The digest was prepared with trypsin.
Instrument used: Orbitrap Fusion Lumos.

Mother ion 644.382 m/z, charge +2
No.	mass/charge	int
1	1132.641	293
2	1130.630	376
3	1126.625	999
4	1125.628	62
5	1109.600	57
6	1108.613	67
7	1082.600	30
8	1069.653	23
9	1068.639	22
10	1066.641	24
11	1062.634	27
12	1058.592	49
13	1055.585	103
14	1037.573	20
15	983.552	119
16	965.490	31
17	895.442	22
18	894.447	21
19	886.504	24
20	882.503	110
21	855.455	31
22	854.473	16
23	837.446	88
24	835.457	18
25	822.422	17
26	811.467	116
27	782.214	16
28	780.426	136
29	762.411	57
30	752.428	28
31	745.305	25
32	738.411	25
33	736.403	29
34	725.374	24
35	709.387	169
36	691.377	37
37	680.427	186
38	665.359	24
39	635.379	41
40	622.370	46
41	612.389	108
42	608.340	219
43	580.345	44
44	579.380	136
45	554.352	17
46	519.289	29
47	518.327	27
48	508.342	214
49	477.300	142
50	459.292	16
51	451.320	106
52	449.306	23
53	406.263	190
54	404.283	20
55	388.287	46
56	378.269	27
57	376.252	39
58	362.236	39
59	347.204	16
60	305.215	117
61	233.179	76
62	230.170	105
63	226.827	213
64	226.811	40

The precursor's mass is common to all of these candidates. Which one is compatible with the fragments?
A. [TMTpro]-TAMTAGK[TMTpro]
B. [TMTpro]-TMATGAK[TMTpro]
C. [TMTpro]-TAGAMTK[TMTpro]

Choice A ([TMTpro]-TAMTAGK[TMTpro]). Looking at matched b and y ions, we get 12 for A, 8 for B and 7 for C.

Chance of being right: 0.99
Annotation: 451.320 is y(1), 508.342 is y(2), 579.380 is y(3), 680.427 is y(4), 811.467 is y(5), 882.503 is y(6), 406.263 is b(1), 477.300 is b(2), 608.340 is b(3), 709.387 is b(4), 780.426 is b(5), 837.446 is b(6), 459.292 is b(2)-H2O, 691.377 is b(4)-H2O, 762.411 is b(5)-H2O, 378.269 is a(1), 449.306 is a(2), 580.345 is a(3), 752.428 is a(5), 635.379 is precursor-H2O++, 305.215 is tag ion